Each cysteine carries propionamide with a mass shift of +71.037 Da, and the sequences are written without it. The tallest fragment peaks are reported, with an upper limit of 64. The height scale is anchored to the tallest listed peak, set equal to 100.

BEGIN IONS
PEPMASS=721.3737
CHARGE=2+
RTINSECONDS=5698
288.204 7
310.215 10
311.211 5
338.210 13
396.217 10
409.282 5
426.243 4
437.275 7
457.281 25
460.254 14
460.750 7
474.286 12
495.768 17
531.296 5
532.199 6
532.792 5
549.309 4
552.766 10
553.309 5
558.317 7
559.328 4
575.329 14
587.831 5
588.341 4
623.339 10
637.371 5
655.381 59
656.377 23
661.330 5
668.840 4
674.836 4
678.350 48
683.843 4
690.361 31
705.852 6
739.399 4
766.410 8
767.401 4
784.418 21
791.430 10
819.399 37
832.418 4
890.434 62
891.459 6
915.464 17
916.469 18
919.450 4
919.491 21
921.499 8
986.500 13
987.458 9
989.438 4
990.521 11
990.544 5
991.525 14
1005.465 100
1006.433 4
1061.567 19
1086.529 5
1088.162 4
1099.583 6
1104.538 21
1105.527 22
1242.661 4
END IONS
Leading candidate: [Glu->pyro-Glu]-ELIVDAEDTWIR
Certainty: medium, 70%
Other contenders: none of these (very low, 30%)
Assignments:
y2: 288.20
a3: 310.22
b3: 338.21
a4: 409.28
b4: 437.28
y3: 474.29
y9^2+: 552.77
y4: 575.33
b6: 623.34
y5: 690.36
y6: 819.40
y7: 890.43
y8-H2O: 987.46
y8: 1005.47
y9-H2O: 1086.53
y9: 1104.54

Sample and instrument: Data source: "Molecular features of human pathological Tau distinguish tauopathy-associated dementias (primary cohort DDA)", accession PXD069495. Sample species: Homo sapiens. Conditions of this sample: material: cerebral cortex; clinical group: chronic traumatic encephalopathy; extract: sarkosyl-insoluble fraction. Peptides were produced with trypsin as the protease. Data acquired on timsTOF Pro.